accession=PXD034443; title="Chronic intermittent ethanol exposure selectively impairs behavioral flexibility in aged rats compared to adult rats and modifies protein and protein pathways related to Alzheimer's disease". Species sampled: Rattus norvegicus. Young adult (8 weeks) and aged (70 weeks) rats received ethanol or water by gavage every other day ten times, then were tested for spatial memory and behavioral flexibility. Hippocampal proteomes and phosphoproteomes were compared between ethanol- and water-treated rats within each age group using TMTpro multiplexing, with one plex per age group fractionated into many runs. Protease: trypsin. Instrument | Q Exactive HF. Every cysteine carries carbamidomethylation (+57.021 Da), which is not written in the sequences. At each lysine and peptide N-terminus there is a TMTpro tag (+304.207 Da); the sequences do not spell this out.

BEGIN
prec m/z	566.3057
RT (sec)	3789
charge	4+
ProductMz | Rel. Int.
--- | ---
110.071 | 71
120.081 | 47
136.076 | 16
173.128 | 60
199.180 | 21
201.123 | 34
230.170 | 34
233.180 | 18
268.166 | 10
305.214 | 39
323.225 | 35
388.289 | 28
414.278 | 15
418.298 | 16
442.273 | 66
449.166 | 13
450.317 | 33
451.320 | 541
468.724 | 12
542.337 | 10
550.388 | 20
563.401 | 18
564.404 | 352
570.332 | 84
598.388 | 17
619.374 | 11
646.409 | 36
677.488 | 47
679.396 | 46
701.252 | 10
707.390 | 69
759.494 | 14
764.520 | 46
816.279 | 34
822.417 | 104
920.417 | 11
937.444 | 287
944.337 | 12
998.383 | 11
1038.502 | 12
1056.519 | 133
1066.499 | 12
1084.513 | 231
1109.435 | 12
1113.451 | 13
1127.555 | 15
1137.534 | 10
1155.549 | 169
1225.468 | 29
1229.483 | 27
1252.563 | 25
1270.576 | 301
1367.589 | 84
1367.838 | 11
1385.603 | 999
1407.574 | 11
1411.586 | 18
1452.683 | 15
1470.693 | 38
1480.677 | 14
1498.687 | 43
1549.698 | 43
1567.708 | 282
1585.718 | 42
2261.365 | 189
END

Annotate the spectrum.
451.320 -> y1 +K, 564.404 -> y2 +L, 677.488 -> y3 +L, 764.520 -> y4 +S, 442.273 -> b1 +H, 570.332 -> b2 +Q, 707.390 -> b3 +H, 822.417 -> b4 +D, 937.444 -> b5 +D, 1084.513 -> b6 +F, 1155.549 -> b7 +A, 1270.576 -> b8 +D, 1385.603 -> b9 +D, 1498.687 -> b10 +I, 1585.718 -> b11 +S, 920.417 -> b5-NH3, 1066.499 -> b6-H2O, 1137.534 -> b7-H2O, 1252.563 -> b8-H2O, 1367.589 -> b9-H2O, 1480.677 -> b10-H2O, 1567.708 -> b11-H2O, 414.278 -> a1, 542.337 -> a2, 679.396 -> a3, 1056.519 -> a6, 1127.555 -> a7, 1470.693 -> a10, 173.128 -> internal-IS-CO, 201.123 -> internal-IS, 449.166 -> internal-DDFA, 110.071 -> Imm-H, 120.081 -> Imm-F, 305.214 -> whole tag

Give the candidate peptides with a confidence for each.
1. HQHDDFADDISLLK, probability 99%

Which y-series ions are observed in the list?
y1, y2, y3 and y4.

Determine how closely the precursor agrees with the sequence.
The computed m/z is 566.3057; the error is therefore 0.0 ppm.

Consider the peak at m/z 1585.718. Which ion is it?
The annotation at m/z 1585.718 is b11, which stands for the first 11 residues (HQHDDFADDIS), charge 1+.